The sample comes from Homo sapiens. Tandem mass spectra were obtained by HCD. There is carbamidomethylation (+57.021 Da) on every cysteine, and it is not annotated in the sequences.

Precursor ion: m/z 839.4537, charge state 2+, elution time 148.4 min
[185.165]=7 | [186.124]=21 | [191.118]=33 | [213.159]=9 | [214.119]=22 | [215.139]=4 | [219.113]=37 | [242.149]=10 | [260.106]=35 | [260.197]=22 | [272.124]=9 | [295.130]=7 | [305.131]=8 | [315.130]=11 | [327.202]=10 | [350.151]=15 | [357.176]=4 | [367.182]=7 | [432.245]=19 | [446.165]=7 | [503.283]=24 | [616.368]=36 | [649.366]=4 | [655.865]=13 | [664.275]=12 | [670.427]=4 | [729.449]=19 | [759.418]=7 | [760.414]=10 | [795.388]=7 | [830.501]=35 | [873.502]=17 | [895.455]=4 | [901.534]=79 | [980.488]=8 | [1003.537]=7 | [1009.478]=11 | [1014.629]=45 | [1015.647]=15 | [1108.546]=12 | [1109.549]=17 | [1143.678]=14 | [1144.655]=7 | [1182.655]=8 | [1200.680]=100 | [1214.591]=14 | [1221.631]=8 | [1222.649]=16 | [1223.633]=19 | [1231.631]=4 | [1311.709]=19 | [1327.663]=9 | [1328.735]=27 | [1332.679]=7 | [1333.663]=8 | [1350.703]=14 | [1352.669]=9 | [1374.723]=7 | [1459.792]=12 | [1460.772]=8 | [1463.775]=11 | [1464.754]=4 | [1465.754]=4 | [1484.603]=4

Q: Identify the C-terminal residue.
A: It is lysine (K).

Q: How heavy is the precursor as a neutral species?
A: Neutral mass: 1676.893 Da; formula: (m/z − 1.00728) × 2.

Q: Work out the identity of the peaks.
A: y2 +IK at 260.197; y4 +GD at 432.245; y5 +A at 503.283; y6 +L at 616.368; y7 +I at 729.449; y8 +T at 830.501; y9 +A at 901.534; y10 +I at 1014.629; y12 +GE at 1200.680; y13 +Q at 1328.735; y14 +M at 1459.792; b2 +AF at 219.113; b3 +M at 350.151; b6 +QGE at 664.275; y13-NH3 at 1311.709; y13-H2O^2+ at 655.865; a2 at 191.118; TI internal at 215.139; LAG internal at 242.149; MQ internal at 260.106; QGE internal at 315.130; LAGD internal at 357.176

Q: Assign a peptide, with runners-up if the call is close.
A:
  AFMQGEIATILAGDIK [0.99]

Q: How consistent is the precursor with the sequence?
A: Calculated m/z 839.4476 implies an error of +7.2 ppm.

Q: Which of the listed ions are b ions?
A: b2, b3 and b6.

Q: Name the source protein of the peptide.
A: Interferon regulatory factor 2-binding protein 1 (IRF2BP1, Q8IU81), residues 562 to 577.